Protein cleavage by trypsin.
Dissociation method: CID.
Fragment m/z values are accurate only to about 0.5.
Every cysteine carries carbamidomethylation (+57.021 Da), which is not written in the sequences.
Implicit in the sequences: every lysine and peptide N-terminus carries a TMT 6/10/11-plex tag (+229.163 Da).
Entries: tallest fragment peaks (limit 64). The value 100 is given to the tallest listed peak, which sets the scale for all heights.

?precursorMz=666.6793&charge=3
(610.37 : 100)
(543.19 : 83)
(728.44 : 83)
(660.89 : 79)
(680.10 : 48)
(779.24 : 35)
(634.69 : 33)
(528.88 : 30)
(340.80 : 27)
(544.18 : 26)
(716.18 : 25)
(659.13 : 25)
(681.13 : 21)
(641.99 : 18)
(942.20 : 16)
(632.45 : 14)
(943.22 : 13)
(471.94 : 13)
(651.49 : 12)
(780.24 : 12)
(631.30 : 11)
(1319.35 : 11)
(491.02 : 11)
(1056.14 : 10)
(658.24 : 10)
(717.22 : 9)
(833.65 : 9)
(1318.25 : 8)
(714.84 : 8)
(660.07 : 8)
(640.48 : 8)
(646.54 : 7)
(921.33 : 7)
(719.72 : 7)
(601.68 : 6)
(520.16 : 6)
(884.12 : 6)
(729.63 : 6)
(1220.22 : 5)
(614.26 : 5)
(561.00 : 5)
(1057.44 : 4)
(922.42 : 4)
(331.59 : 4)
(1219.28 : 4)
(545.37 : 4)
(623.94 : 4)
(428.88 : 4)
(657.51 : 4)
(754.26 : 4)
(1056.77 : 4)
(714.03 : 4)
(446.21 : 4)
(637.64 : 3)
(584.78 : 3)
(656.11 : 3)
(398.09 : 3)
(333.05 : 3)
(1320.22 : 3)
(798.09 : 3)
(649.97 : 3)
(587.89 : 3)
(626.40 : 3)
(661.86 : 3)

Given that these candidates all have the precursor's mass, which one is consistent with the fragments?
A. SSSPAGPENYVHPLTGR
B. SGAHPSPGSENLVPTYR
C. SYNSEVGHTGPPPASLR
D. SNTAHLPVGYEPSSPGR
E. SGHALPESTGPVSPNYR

Answer: A
The matched b and y ions number 22 for A, 3 for B, 10 for C, 3 for D and 2 for E.

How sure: 99%
Peak annotations:
610.37	b10(2+)
543.19	y5
728.44	b12(2+)
680.10	y6
779.24	y7
528.88	y9(2+) or b9(2+)
340.80	y6(2+)
544.18	y5 iso1
716.18	b6
659.13	b5
681.13	y6 iso1
942.20	b8 or y8
471.94	y8(2+) or b8(2+)
780.24	y7 iso1
491.02	b3
1056.14	b9 or y9
717.22	b6 iso1
833.65	b14(2+)
660.07	b5 iso1
1219.28	b10
754.26	y14(2+)
333.05	y3